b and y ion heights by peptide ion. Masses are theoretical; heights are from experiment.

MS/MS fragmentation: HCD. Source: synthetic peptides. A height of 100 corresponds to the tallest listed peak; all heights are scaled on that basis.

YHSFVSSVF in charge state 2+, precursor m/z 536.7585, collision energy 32
166.086 100 y1+
265.155 13 y2+
301.130 26 b2+
388.162 12 b3+
535.230 11 b4+
634.298 24 b5+
721.330 7 b6+
808.362 16 b7+
907.431 4 b8+

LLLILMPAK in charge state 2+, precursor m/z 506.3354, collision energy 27
147.113 2 y1+
218.150 1 y2+
227.175 67 b2+
280.167 1 y5++
315.203 32 y3+
336.709 1 y6++
340.259 25 b3+
393.251 5 y7++
446.243 16 y4+
449.793 1 y8++
453.344 6 b4+
559.327 39 y5+
566.428 1 b5+
672.411 41 y6+
697.468 1 b6+
785.495 100 y7+
898.579 8 y8+

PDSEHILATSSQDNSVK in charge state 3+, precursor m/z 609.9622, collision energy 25
147.113 24 y1+
213.087 16 b2+
246.181 4 y2+
283.614 28 b5++
300.119 6 b3+
333.213 5 y3+
340.156 91 b6++
345.674 6 y6++
389.190 13 y7++
396.698 100 b7++
429.162 3 b4+
432.217 97 b8++
447.256 9 y4+
482.740 37 b9++
483.230 35 y9++
518.749 4 y10++
526.256 14 b10++
562.283 32 y5+
566.221 75 b5+
575.291 7 y11++
633.802 6 b12++
679.305 53 b6+
690.342 38 y6+
777.374 62 y7+
792.389 21 b7+
808.400 14 y15++
863.426 22 b8+
864.406 76 y8+
865.913 21 y16++
964.473 9 b9+
965.453 61 y9+
1036.491 60 y10+
1149.575 23 y11+

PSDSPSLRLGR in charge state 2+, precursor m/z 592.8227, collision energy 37
175.119 8 y1+
185.092 8 b2+
232.140 2 y2+
300.119 8 b3+
307.708 1 y5++
345.224 5 y3+
351.224 1 y6++
387.151 5 b4+
399.751 10 y7++
443.267 100 y8++
484.204 1 b5+
500.780 4 y9++
505.767 1 b10++
544.296 6 y10++
571.236 1 b6+
614.410 1 y5+
701.442 1 y6+
798.494 5 y7+
840.421 1 b8+
885.526 4 y8+
953.505 1 b9+
1000.553 1 y9+
1010.527 3 b10+
1087.585 3 y10+

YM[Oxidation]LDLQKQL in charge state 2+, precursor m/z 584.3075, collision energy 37
132.102 17 y1+
260.160 18 y2+
311.106 100 b2+
388.255 45 y3+
424.190 11 b3+
516.314 9 y4+
539.217 38 b4+
629.398 8 y5+
652.301 9 b5+
744.425 8 y6+
780.360 3 b6+
857.509 9 y7+

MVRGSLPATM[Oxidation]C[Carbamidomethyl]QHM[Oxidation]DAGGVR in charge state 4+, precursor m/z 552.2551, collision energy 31
175.119 6 y1+
266.139 2 b5++
322.681 2 b6++
331.209 2 y3+
371.207 17 b7++
387.217 3 b3+
388.230 10 y4+
406.726 2 b8++
429.698 6 y8++
457.250 3 b9++
459.267 13 y5+
465.525 6 y12+++
493.727 1 y9++
521.555 51 y14+++
530.768 3 b10++
531.271 22 b5+
573.743 13 y10++
574.294 8 y6+
583.251 3 b15+++
644.355 100 b6+
647.260 17 y11++
697.784 33 y12++
721.330 6 y7+
733.303 22 y13++
781.829 18 y14++
812.445 12 b8+
858.389 4 y8+

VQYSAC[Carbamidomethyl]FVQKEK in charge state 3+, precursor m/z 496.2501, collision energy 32
147.113 25 y1+
228.134 80 b2+
276.155 23 y2+
316.192 3 y5++
389.727 4 y6++
391.198 4 b3+
404.250 40 y3+
469.742 41 y7++
478.230 4 b4+
505.260 54 y8++
532.309 45 y4+
548.776 95 y9++
630.308 100 y10++
631.377 49 y5+
694.337 10 y11++
709.297 2 b6+
778.446 63 y6+
856.366 3 b7+
938.476 50 y7+
1009.514 45 y8+
1096.546 39 y9+

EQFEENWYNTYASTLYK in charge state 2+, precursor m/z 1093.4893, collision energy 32
147.113 34 y1+
258.108 94 b2+
310.176 68 y2+
405.177 30 b3+
423.260 29 y3+
524.308 32 y4+
534.219 15 b4+
611.340 75 y5+
663.262 10 b5+
682.377 65 y6+
845.440 54 y7+
963.384 8 b7+
1060.531 89 y9+
1223.594 100 y10+
1409.674 40 y11+
1523.717 28 y12+
1652.759 22 y13+
1781.802 13 y14+

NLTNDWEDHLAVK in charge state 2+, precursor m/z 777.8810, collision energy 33
147.113 62 y1+
228.134 100 b2+
246.181 39 y2+
317.218 46 y3+
329.182 28 b3+
430.302 25 y4+
443.225 1 b4+
499.259 6 y8++
556.772 6 y9++
558.252 8 b5+
567.361 49 y5+
613.794 8 y10++
619.775 3 b10++
664.318 25 y11++
682.388 27 y6+
720.859 5 y12++
744.331 2 b6+
811.431 33 y7+
988.401 1 b8+
997.510 35 y8+
1112.537 24 y9+
1125.460 6 b9+
1226.580 35 y10+
1238.544 6 b10+
1309.581 10 b11+
1327.628 40 y11+
1408.649 3 b12+

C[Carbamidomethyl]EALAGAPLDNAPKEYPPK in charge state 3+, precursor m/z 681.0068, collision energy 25
244.166 2 y2+
290.081 28 b2+
341.218 12 y3+
361.118 51 b3+
429.740 1 y7++
474.202 15 b4+
504.282 5 y4+
522.280 3 y9++
545.239 9 b5+
579.793 2 y10++
602.260 1 b6+
673.297 5 b7+
684.862 61 y12++
720.380 12 y13++
748.891 83 y14++
784.409 100 y15++
840.951 43 y16++
850.901 1 b16++
858.472 8 y7+
876.470 55 y17++
929.509 2 y8+
940.991 3 y18++
1043.552 3 y9+
1158.579 3 y10+
1271.663 1 y11+
1368.716 8 y12+